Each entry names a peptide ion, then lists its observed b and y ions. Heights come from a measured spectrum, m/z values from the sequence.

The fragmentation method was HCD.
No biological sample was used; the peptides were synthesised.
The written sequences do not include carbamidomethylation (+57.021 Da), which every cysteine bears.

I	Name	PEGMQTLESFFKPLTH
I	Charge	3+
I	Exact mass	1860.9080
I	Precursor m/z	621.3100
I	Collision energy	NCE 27
| M/Z | Height | label |
| --- | --- | --- |
| 156.077 | 93 | y1 |
| 227.103 | 70 | b2 |
| 257.124 | 25 | y2 |
| 284.124 | 20 | b3 |
| 298.182 | 4 | y5^2 |
| 371.716 | 7 | y6^2 |
| 415.165 | 11 | b4 |
| 445.250 | 11 | y7^2 |
| 467.261 | 74 | y4 |
| 488.766 | 41 | y8^2 |
| 543.223 | 20 | b5 |
| 553.287 | 13 | y9^2 |
| 595.356 | 28 | y5 |
| 609.830 | 10 | y10^2 |
| 644.271 | 30 | b6 |
| 660.353 | 19 | y11^2 |
| 724.383 | 23 | y12^2 |
| 742.425 | 41 | y6 |
| 757.355 | 17 | b7 |
| 789.903 | 10 | y13^2 |
| 818.414 | 100 | y14^2 |
| 853.927 | 6 | b15^2 |
| 882.935 | 52 | y15^2 |
| 886.398 | 20 | b8 |
| 889.493 | 20 | y7 |
| 973.430 | 11 | b9 |
| 976.525 | 37 | y8 |
| 1105.568 | 28 | y9 |
| 1120.498 | 7 | b10 |
| 1218.652 | 8 | y10 |
| 1267.566 | 6 | b11 |
| 1319.699 | 2 | y11 |
$$$$

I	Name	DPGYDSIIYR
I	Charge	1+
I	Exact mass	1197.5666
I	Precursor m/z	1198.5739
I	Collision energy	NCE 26
| M/Z | Height | label |
| --- | --- | --- |
| 175.119 | 2 | y1 |
| 338.182 | 1 | y2 |
| 433.172 | 1 | b4 |
| 451.266 | 1 | y3 |
| 548.199 | 1 | b5 |
| 564.350 | 1 | y4 |
| 635.231 | 1 | b6 |
| 651.382 | 11 | y5 |
| 748.315 | 1 | b7 |
| 766.409 | 1 | y6 |
| 861.399 | 1 | b8 |
| 986.494 | 4 | y8 |
| 1024.462 | 1 | b9 |
| 1083.547 | 100 | y9 |
$$$$

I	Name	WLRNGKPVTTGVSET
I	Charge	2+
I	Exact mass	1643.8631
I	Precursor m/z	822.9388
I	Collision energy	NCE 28
| M/Z | Height | label |
| --- | --- | --- |
| 300.171 | 8 | b2 |
| 336.140 | 11 | y3 |
| 456.272 | 13 | b3 |
| 492.230 | 6 | y5 |
| 526.804 | 5 | b9^2 |
| 570.315 | 8 | b4 |
| 577.327 | 10 | b10^2 |
| 593.278 | 13 | y6 |
| 605.838 | 15 | b11^2 |
| 627.336 | 6 | b5 |
| 655.372 | 73 | b12^2 |
| 673.357 | 5 | y13^2 |
| 694.325 | 16 | y7 |
| 698.888 | 27 | b13^2 |
| 755.431 | 100 | b6 |
| 763.410 | 74 | b14^2 |
| 890.447 | 45 | y9 |
| 951.552 | 36 | b8 |
| 1052.600 | 11 | b9 |
| 1153.648 | 13 | b10 |
| 1210.669 | 9 | b11 |
| 1309.738 | 6 | b12 |
$$$$

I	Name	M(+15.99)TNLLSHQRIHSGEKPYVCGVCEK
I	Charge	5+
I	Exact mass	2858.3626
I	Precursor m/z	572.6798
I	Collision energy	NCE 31
| M/Z | Height | label |
| --- | --- | --- |
| 147.113 | 74 | y1 |
| 249.090 | 21 | b2 |
| 376.657 | 14 | y6^2 |
| 436.186 | 59 | y3 |
| 535.254 | 21 | y4 |
| 589.301 | 9 | b5 |
| 592.276 | 81 | y5 |
| 620.297 | 23 | y10^2 |
| 640.314 | 28 | y16^3 |
| 670.339 | 20 | b17^3 |
| 676.333 | 21 | b6 |
| 683.000 | 28 | y17^3 |
| 713.329 | 29 | y12^2 |
| 728.686 | 27 | y18^3 |
| 746.378 | 21 | b13^2 |
| 752.307 | 100 | y6 |
| 756.845 | 23 | y13^2 |
| 757.697 | 62 | y19^3 |
| 795.391 | 73 | y20^3 |
| 851.375 | 29 | y7 |
| 941.451 | 11 | b8 |
| 1111.491 | 34 | y9 |
$$$$

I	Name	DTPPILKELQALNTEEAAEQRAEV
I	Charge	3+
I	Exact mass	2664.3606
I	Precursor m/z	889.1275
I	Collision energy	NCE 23
| M/Z | Height | label |
| --- | --- | --- |
| 118.086 | 12 | y1 |
| 217.082 | 21 | b2 |
| 247.129 | 17 | y2 |
| 318.166 | 14 | y3 |
| 474.267 | 44 | y4 |
| 524.271 | 8 | b5 |
| 568.322 | 18 | b10^2 |
| 602.326 | 63 | y5 |
| 603.840 | 61 | b11^2 |
| 616.791 | 9 | y11^2 |
| 637.356 | 18 | b6 |
| 660.382 | 45 | b12^2 |
| 717.404 | 25 | b13^2 |
| 730.355 | 8 | y13^2 |
| 731.368 | 77 | y6 |
| 767.927 | 63 | b14^2 |
| 802.405 | 100 | y7 |
| 832.449 | 31 | b15^2 |
| 873.442 | 84 | y8 |
| 896.970 | 32 | b16^2 |
| 932.489 | 54 | b17^2 |
| 968.007 | 33 | b18^2 |
| 1002.485 | 73 | y9 |
| 1007.577 | 15 | b9 |
| 1032.528 | 16 | b19^2 |
| 1071.556 | 8 | y19^2 |
| 1096.558 | 10 | b20^2 |
| 1131.528 | 35 | y10 |
| 1135.636 | 25 | b10 |
| 1174.608 | 40 | b21^2 |
| 1176.624 | 28 | y21^2 |
| 1206.673 | 20 | b11 |
| 1210.127 | 52 | b22^2 |
| 1225.150 | 22 | y22^2 |
| 1232.575 | 31 | y11 |
| 1274.648 | 16 | b23^2 |
| 1319.757 | 24 | b12 |
| 1346.618 | 30 | y12 |
$$$$

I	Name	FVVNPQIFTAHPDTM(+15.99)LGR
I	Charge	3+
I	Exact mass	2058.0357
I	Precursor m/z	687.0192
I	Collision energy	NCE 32
| M/Z | Height | label |
| --- | --- | --- |
| 175.119 | 3 | y1 |
| 232.140 | 3 | y2 |
| 247.144 | 100 | b2 |
| 345.224 | 2 | y3 |
| 346.213 | 13 | b3 |
| 403.197 | 7 | y7^2 |
| 460.255 | 6 | b4 |
| 471.727 | 7 | y8^2 |
| 492.260 | 2 | y4 |
| 507.245 | 3 | y9^2 |
| 557.308 | 1 | b5 |
| 557.769 | 5 | y10^2 |
| 593.308 | 15 | y5 |
| 631.303 | 19 | y11^2 |
| 687.845 | 25 | y12^2 |
| 708.334 | 4 | y6 |
| 733.875 | 1 | b13^2 |
| 751.875 | 10 | y13^2 |
| 800.401 | 91 | y14^2 |
| 805.387 | 68 | y7 |
| 857.422 | 19 | y15^2 |
| 857.917 | 14 | b15^2 |
| 906.957 | 12 | y16^2 |
| 942.446 | 25 | y8 |
| 956.491 | 1 | y17^2 |
| 1013.483 | 13 | y9 |
| 1114.531 | 14 | y10 |
| 1261.599 | 21 | y11 |
| 1374.683 | 7 | y12 |
| 1502.742 | 2 | y13 |
| 1599.795 | 1 | y14 |
$$$$